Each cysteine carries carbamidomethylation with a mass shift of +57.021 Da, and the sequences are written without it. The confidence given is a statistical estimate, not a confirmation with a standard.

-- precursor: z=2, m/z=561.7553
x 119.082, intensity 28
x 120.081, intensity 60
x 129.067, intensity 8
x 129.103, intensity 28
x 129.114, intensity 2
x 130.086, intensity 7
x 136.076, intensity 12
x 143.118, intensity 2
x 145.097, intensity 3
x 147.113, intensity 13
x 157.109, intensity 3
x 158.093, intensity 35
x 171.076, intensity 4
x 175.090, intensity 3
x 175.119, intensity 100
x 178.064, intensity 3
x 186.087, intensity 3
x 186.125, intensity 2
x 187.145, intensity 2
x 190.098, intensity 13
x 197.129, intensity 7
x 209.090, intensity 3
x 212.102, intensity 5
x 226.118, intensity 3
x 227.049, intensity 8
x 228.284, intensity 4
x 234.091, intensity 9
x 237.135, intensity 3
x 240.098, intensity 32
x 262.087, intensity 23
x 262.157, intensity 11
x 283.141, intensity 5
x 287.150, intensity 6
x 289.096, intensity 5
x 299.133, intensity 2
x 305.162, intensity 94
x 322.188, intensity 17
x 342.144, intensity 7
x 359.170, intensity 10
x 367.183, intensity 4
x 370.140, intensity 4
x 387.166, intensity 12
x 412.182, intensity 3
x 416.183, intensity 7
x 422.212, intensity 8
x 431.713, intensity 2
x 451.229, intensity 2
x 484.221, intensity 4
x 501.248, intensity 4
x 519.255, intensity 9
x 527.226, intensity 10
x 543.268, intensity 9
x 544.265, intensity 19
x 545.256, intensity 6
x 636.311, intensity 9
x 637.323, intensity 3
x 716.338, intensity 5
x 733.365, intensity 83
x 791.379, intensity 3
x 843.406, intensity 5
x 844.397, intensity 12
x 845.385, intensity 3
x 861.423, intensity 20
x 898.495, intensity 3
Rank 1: TCQPGQEFR
Confidence: near certain, 99%
Modifications: only the fixed ones
Precursor mass error: +3.3 ppm
Intensity explained: 61%
Bond coverage: 6 of 8
Precursor neutral mass: 1121.496 Da
Order taken from the database: T1-C2, G5-Q6
What each peak is: 175.119 y1 | 305.162 y2-17 | 733.365 y6 | 120.081 immonium F | 158.093 y1-17 | 262.087 b2 | 861.423 y7 | 322.188 y2 | 844.397 y7-17 | 636.311 y5 | 234.091 a2 | 422.212 y7-18^2 | 289.096 internal CQ | 843.406 y7-18 | 283.141 internal QPG | 716.338 y6-17 | 367.183 y6^2 | 157.109 y1-18 | 186.087 internal GQ | 226.118 internal QP | 412.182 internal PGQE | 129.114 immonium R | 451.229 y3

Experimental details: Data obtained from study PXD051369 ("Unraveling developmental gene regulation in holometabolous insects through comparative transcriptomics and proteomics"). Sample species: Bombyx mori. Sample conditions: material: whole animal; time: pupa, day 3 post-pupation; stage: pupa. Proteolytic enzyme: trypsin. Which instrument and fragmentation? Orbitrap Exploris 480 and HCD.